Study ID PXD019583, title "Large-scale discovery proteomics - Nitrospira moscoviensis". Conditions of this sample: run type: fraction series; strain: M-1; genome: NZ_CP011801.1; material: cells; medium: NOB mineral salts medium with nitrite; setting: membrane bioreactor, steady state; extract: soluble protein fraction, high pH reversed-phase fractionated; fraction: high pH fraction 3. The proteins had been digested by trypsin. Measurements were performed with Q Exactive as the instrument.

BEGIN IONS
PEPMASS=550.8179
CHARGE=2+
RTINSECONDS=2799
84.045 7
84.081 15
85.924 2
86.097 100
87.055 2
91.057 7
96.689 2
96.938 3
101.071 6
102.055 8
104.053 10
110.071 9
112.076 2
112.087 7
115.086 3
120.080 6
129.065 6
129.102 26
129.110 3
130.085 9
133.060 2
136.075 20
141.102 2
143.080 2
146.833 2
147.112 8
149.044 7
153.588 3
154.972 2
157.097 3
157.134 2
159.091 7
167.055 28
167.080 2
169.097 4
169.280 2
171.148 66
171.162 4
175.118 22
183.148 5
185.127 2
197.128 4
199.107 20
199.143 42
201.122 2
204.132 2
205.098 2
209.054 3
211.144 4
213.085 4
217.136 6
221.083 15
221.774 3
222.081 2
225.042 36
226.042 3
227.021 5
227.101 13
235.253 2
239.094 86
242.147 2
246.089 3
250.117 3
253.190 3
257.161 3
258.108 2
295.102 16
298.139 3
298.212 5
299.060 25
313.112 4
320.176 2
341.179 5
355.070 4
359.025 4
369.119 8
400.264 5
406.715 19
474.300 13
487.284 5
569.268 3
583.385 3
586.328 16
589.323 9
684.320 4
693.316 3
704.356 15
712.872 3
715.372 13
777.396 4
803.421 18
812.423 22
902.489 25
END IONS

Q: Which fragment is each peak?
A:
175.118,y1 +R
474.300,y4 +SLV
589.323,y5 +D
704.356,y6 +D
803.421,y7 +V
902.489,y8 +V
199.143,b2 +VV
298.212,b3 +V
257.161,y2-NH3
171.148,a2
86.097,L/I immonium
112.087,R-NH3 immonium

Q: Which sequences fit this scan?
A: VVVVDDSLVR
Assignment confidence: secure
Could also be: none

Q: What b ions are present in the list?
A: b2 and b3.